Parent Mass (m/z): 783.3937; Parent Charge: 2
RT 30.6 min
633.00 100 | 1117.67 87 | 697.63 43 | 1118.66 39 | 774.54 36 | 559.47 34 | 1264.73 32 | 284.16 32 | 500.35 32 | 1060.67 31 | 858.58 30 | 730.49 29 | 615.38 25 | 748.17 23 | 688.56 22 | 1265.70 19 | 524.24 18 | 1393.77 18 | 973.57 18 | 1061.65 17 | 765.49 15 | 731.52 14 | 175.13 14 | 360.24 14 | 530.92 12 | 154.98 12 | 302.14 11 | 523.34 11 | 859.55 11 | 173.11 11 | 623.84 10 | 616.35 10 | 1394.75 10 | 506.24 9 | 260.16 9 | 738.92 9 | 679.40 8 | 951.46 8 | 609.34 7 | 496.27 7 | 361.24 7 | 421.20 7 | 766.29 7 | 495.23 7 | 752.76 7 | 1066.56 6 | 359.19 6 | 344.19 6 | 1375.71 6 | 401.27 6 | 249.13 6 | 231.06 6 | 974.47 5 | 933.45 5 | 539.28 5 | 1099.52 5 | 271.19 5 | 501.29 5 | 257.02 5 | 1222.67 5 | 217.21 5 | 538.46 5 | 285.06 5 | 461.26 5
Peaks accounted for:
  175.13 y1 +R
  401.27 y3 +LI
  500.35 y4 +V
  615.38 y5 +D
  730.49 y6 +D
  858.58 y7 +K
  973.57 y8 +D
  1060.67 y9 +S
  530.92 y9^2+
  1117.67 y10 +G
  559.47 y10^2+
  1264.73 y11 +F
  633.00 y11^2+
  1393.77 y12 +E
  697.63 y12^2+
  748.17 y13^2+ +T
  173.11 b2 +AT
  302.14 b3 +E
  506.24 b5 +FG
  951.46 b9
  1066.56 b10 +D
  271.19 y2-NH3
  1099.52 y10-H2O
  1375.71 y12-H2O
  688.56 y12-H2O^2+
  738.92 y13-H2O^2+
  284.16 b3-H2O
  933.45 b9-H2O
  421.20 a4
  774.54 precursor-H2O^2+
  501.29 y4 isotope
  616.35 y5 isotope
  731.52 y6 isotope
  859.55 y7 isotope
  974.47 y8 isotope
  1061.65 y9 isotope
  1118.66 y10 isotope
  1265.70 y11 isotope
  1394.75 y12 isotope
Top hit: ATEFGSDKDDVLIR, 0.99
Chemical formula: C67H108N18O25 | Calculated monoisotopic mass: 1564.7733 Da | Bonds covered: 12 of 13 | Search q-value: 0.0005 | Order not shown by the fragments: none

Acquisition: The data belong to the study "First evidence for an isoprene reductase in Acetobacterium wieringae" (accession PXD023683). Conditions of this sample: organism: enrichment culture (Acetobacterium wieringae and Comamonas sp.); material: cells; medium: H2/bicarbonate minimal medium; treatment: isoprene; time: 10 days. The digest was prepared with trypsin. Fragmentation was carried out by HCD, with Orbitrap Fusion Lumos as the instrument. The fragment scans are low resolution (about ±0.5 m/z).